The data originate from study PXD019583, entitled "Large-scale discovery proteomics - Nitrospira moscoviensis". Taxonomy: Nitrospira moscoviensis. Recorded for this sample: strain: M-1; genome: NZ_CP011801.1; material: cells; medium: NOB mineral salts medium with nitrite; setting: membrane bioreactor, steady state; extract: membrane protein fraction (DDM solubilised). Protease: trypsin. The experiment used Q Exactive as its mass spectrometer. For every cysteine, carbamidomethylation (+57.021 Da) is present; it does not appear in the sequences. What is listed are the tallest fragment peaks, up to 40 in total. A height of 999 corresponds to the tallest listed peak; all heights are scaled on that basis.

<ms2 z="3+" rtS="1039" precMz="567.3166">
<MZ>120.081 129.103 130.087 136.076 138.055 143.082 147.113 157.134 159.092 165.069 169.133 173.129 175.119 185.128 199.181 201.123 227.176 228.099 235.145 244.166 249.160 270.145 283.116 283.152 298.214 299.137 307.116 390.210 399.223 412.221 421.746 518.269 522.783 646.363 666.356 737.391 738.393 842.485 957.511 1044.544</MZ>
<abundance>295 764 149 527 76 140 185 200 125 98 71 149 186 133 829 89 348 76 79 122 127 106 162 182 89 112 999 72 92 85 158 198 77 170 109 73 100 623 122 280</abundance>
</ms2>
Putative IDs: {"ILAASSLSDPVKQQSR": 0.99}
Calculated monoisotopic mass: 1698.9264 Da | Error: +0.9 ppm | Cleavages seen: 10 of 15 | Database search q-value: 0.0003 | Source protein: Putative nickel insertion protein (NITMOv2_0483, A0A0K2G7U4) | Taxon: Nitrospira moscoviensis | Measured neutral mass: 1698.928 Da | Residues the ladder does not order: S5-L7, P10-V11, Q14-S15
Fragment matches:
* 199.181 = a2
* 842.485 = y7
* 227.176 = b2
* 1044.544 = y9
* 518.269 = y4
* 175.119 = y1
* 646.363 = y5
* 421.746 = y7(2+)
* 957.511 = y8
* 666.356 = y12(2+)
* 298.214 = b3
* 737.391 = y14(2+)
* 390.210 = y3